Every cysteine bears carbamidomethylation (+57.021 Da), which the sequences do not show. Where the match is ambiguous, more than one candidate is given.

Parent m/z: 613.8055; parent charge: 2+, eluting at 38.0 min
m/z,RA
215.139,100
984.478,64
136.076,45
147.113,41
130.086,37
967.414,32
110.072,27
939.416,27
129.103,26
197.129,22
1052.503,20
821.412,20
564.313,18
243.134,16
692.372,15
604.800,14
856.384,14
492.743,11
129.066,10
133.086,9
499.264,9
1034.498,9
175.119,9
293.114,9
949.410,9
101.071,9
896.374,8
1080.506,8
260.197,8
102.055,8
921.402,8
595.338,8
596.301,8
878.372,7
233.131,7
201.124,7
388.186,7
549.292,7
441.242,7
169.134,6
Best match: no peptide assigned

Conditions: Protease used: trypsin. The spectra come from Q Exactive HF, and fragmentation was by HCD.